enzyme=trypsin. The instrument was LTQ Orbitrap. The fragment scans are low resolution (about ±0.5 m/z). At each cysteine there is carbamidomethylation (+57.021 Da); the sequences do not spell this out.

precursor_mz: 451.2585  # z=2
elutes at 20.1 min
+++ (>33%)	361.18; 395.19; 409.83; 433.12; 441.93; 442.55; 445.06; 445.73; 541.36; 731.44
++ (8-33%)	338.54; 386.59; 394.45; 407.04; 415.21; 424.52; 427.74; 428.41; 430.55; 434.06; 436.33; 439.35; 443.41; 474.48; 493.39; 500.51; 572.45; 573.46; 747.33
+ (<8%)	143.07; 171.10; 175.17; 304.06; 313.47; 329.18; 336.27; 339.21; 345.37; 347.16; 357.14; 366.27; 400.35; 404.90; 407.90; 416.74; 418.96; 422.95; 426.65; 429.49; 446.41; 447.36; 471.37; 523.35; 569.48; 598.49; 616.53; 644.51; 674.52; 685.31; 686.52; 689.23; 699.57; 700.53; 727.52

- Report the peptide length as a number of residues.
  A total of 9 residues.

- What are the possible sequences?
  AVSAVLGER
Confidence: 0.99

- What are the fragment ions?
  175.17 is y1, 361.18 is y3, 474.48 is y4, 573.46 is y5, 644.51 is y6, 731.44 is y7, 171.10 is b2, 329.18 is b4, 428.41 is b5, 541.36 is b6, 598.49 is b7, 727.52 is b8, 407.04 is y8-H2O(2+), 523.35 is b6-H2O, 441.93 is precursor-H2O(2+)

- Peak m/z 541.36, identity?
  At m/z 541.36 the ion is b6, which denotes the first 6 residues (AVSAVL), charge 1+.